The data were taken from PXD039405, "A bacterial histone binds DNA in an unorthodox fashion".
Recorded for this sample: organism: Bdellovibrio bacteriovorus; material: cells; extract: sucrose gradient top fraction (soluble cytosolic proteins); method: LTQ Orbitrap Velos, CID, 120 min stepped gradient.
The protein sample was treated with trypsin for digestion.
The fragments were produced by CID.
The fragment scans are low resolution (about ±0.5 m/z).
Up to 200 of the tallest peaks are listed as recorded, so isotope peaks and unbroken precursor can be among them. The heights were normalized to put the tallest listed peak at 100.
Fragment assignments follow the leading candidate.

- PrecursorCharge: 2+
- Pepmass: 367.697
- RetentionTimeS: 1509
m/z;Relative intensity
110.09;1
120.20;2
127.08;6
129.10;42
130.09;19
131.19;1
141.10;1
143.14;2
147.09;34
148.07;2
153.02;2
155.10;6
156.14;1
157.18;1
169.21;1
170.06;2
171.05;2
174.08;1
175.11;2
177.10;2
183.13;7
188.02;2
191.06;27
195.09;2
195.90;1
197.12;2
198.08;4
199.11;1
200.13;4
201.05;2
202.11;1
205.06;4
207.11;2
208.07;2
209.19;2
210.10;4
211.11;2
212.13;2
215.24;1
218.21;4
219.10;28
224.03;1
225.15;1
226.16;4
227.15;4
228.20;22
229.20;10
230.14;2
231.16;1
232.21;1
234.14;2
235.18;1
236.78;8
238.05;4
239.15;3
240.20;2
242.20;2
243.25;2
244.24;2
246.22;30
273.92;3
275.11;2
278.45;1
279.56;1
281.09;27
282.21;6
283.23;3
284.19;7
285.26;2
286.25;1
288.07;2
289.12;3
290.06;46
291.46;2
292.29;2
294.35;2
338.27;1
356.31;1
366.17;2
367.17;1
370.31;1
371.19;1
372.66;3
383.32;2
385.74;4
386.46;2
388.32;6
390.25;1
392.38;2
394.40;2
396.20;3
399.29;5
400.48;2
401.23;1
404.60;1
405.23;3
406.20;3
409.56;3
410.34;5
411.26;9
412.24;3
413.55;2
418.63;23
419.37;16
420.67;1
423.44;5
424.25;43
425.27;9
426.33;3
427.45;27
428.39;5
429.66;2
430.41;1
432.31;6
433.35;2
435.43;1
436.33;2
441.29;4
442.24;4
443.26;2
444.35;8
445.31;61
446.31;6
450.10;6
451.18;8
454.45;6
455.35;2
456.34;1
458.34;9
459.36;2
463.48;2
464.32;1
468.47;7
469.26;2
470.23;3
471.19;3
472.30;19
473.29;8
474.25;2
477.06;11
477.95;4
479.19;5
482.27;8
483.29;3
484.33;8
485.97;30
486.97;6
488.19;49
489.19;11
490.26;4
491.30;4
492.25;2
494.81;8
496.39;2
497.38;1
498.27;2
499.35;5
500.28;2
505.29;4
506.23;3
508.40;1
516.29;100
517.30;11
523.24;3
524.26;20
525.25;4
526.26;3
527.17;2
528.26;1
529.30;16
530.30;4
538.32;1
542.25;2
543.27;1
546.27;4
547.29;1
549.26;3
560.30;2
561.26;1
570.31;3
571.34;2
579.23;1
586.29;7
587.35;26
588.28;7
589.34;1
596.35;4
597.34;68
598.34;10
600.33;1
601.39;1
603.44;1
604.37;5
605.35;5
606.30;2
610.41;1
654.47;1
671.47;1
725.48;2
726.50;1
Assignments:
147.09 → y(1) +K
445.31 → y(5)
516.29 → y(6) +A
587.35 → y(7) +A
219.10 → b(2) +M(ox)A
290.06 → b(3) +A
129.10 → y(1)-H2O
191.06 → a(2)
446.31 → y(5) 13C
517.30 → y(6) 13C
Possible peptides:
- M(ox)AAGAGIK | 99%
Formula: C30H55N9O10S; Monoisotopic mass: 733.3793 Da; Backbone bonds with an ion: 4 of 7; Protein match: Major outer membrane protein (Bd0427, Q6MQN4); Location: 313-320; Protein's organism: Bdellovibrio bacteriovorus; Neutral mass: 733.379 Da